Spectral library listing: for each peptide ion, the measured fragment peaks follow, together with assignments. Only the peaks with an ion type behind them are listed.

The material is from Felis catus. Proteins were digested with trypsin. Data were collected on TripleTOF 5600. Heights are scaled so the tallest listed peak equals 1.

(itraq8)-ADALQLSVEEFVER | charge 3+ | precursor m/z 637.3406
158.092   0.155 = y1-NH3
175.120   0.678 = y1
305.212   0.344 = tag ion
376.244   0.251 = b1
403.237   0.132 = y3
491.281   0.629 = b2
534.319   0.169 = a3
550.308   0.148 = y4
562.308   1.000 = b3
675.405   0.365 = b4
803.454   0.320 = b5
808.385   0.289 = y6
994.482   0.334 = y8
Reliability: firm

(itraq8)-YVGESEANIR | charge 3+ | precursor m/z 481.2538
112.085   0.226 = R-NH3 immonium
136.076   0.683 = Y immonium
175.119   0.480 = y1
288.118   0.159 = int(SEA)
288.200   0.181 = y2
305.213   0.617 = tag ion
402.252   0.193 = y3
440.282   0.458 = a1
468.271   1.000 = b1
473.276   0.249 = y4
567.343   0.226 = b2
602.316   0.319 = y5
624.358   0.210 = b3
689.367   0.493 = y6
857.395   0.142 = y8-H2O
875.422   0.385 = y8
Reliability: firm